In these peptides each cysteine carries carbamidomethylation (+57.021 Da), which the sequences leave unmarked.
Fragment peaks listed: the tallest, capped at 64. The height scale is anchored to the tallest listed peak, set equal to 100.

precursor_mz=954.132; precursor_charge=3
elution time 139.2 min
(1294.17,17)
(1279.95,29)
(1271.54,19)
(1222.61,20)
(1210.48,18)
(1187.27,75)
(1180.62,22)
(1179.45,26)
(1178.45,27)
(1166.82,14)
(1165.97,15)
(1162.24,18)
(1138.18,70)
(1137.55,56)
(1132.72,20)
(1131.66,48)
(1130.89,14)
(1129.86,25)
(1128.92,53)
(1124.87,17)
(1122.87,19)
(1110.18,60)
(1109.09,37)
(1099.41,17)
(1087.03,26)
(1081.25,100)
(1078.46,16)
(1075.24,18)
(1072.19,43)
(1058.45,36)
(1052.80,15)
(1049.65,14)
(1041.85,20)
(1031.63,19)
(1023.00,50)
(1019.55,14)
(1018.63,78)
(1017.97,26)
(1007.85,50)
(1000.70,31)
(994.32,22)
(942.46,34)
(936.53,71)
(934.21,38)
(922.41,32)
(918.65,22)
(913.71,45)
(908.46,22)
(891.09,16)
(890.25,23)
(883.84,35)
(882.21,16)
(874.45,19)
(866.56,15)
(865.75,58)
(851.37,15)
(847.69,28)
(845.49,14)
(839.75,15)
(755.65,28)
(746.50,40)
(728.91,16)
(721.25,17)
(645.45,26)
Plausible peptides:
- SSQNAVLFFDEIHQIIGSGATGSDSGSK(+8) - 99%
Modifications: a heavy SILAC label on K28 | Formula: C116[13C]6H190N32[15N]2O45 | Monoisotopic mass: 2859.3766 Da | Cleavages seen: 12 of 27 | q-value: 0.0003 | From protein: ATP-dependent Clp protease ATP-binding subunit ClpL (clpL, Q99R88) | Position in protein: 188-215 | Protein's organism: Staphylococcus aureus | Measured neutral mass: 2859.374 Da
Matched peaks: 645.45 y7; 746.50 y8; 874.45 y10; 1018.63 y12; 1131.66 y13; 755.65 y16++; 934.21 y19++; 1007.85 y20++; 1081.25 y21++; 1187.27 y23++; 1279.95 y25++; 865.75 b15++; 922.41 b16++; 994.32 b18++; 1023.00 b19++; 1058.45 b20++; 1137.55 y22++ or b22++; 1019.55 y12 iso1; 1132.72 y13 iso1

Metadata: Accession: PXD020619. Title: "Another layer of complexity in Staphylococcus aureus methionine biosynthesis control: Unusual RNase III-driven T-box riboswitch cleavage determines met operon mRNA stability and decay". Sample organism: Staphylococcus aureus subsp. aureus str. Newman. The protease here was trypsin. Fragment ions were generated by CID. The fragment scans are low resolution (about ±0.5 m/z).